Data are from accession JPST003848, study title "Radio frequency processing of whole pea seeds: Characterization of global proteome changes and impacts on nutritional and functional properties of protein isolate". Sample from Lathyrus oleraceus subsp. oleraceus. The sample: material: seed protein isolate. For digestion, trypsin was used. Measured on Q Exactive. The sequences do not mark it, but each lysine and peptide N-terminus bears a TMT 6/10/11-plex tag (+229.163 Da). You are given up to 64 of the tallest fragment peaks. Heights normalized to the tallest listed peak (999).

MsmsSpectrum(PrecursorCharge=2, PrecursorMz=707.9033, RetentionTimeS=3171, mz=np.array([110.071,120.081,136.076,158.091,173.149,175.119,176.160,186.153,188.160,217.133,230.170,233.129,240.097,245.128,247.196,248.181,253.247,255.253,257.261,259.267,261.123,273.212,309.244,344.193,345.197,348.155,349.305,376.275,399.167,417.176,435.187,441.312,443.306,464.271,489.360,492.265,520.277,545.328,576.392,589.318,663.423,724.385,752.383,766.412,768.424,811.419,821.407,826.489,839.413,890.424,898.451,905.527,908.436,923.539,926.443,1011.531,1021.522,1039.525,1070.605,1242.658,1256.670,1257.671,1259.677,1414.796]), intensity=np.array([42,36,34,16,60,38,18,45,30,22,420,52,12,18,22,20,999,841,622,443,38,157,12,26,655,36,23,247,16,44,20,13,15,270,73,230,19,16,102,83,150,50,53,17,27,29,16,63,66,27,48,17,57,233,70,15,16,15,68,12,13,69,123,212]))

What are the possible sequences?
DFPYSSIK
Probability: 99%
Close rivals: n/a

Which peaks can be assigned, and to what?
376.28: y1 | 489.36: y2 | 576.39: y3 | 663.42: y4 | 826.49: y5 | 923.54: y6 | 1070.61: y7 | 345.20: b1 | 492.27: b2 | 589.32: b3 | 752.38: b4 | 839.41: b5 | 926.44: b6 | 1039.53: b7 | 905.53: y6-H2O | 821.41: b5-H2O | 908.44: b6-H2O | 1021.52: b7-H2O | 464.27: a2 | 724.39: a4 | 811.42: a5 | 898.45: a6 | 1011.53: a7 | 1414.80: parent | 348.16: int PYS | 435.19: int PYSS | 120.08: imm. F | 136.08: imm. Y | 230.17: tag ion

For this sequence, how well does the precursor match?
The m/z should be 707.9028 in theory, so the error is +0.8 ppm.

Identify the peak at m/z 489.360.
The signal at m/z 489.360 corresponds to y2, namely the last 2 residues (IK), charge 1+.

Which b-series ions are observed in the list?
b1, b2, b3, b4, b5, b6 and b7.

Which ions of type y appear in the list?
y1, y2, y3, y4, y5, y6 and y7.